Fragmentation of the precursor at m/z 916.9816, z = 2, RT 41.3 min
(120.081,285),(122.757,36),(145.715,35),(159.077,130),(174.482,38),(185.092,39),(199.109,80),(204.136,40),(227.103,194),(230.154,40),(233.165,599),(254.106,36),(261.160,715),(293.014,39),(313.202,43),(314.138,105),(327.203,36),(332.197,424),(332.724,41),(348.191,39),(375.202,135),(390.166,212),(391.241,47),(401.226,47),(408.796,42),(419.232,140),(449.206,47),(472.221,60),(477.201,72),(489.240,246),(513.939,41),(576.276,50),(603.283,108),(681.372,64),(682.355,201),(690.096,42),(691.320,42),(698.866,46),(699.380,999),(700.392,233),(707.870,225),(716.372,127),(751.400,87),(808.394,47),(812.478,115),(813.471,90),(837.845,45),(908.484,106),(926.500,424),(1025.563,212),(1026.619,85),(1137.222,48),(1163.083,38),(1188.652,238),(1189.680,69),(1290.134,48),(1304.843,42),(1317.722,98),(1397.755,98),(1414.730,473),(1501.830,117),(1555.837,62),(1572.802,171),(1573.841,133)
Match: FLASPEYVNLPINGNGK [confident, 99%]
PTMs: none; Calculated mass: 1831.9468 Da; Backbone bonds with an ion: 11 of 16; Protein's organism: Homo sapiens; Observed mass: 1831.949 Da; Order taken from the database: F1-L2, P5-E6, P11-I12, G14-N15, G16-K17
Fragment ions: 120.081 is imm(F); 159.077 is internal-AS; 185.092 is internal-SP; 199.109 is internal-PE-CO; 204.136 is y2; 227.103 is internal-PE; 233.165 is a2; 261.160 is b2; 314.138 is internal-SPE; 327.203 is internal-VNL; 332.197 is b3; 375.202 is y4; 390.166 is internal-PEY; 401.226 is b4-H2O; 419.232 is b4; 472.221 is y5-NH3; 477.201 is internal-SPEY; 489.240 is y5; 603.283 is internal-PEYVN; 682.355 is y7-NH3; 698.866 is y13-H2O 2+; 699.380 is y7; 707.870 is y13 2+; 751.400 is y14 2+; 808.394 is b7; 812.478 is y8; 908.484 is prec-NH3 2+; 926.500 is y9; 1025.563 is y10; 1188.652 is y11; 1414.730 is y13; 1572.802 is y15

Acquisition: Biological source: Homo sapiens. Fragmentation mode: HCD.